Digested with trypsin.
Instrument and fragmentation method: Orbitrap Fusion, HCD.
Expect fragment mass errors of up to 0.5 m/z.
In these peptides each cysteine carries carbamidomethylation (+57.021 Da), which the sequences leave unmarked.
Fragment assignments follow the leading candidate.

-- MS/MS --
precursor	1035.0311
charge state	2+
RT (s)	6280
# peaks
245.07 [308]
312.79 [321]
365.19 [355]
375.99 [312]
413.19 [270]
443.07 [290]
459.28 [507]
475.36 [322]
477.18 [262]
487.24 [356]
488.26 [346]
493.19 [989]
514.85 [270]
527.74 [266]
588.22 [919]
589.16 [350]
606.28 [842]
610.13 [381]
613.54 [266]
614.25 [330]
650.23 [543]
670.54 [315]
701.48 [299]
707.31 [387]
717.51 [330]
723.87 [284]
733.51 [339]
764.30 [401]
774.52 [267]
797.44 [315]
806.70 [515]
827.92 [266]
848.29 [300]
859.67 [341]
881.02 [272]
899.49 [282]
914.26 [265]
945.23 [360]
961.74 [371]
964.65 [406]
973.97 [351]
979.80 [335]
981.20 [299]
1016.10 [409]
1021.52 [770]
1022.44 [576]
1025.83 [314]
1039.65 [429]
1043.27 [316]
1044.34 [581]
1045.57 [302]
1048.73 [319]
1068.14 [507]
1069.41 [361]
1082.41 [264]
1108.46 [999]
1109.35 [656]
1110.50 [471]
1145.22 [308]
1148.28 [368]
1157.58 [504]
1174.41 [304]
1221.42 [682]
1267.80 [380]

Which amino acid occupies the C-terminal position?
That is lysine (K).

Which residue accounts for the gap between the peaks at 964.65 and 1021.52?
The interval measures 56.87 and matches glycine (G), residue mass 57.02.

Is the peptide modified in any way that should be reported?
Yes. To report: oxidation on M18.

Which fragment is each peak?
365.19 [y3 +M(ox)AK], 493.19 [y5 +GA], 707.31 [y7 +TI], 964.65 [y10 +GTV], 1021.52 [y11 +G], 1108.46 [y12 +S], 1221.42 [y13 +L], 914.26 [y18²⁺], 477.18 [b4], 848.29 [b7 +ELE], 459.28 [b4-H2O], 701.48 [b6-H2O], 588.22 [b5-H2O or y6-H2O], 606.28 [y6 or b5], 1025.83 [parent-H2O²⁺], 1022.44 [y11 iso1], 1109.35 [y12 iso1]

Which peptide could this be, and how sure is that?
EISFELELSGGTVTIGAM(ox)AK
Confidence in the match: high

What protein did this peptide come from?
Arginine biosynthesis bifunctional protein ArgJ (argJ, D6GTX8), residues 163 to 182.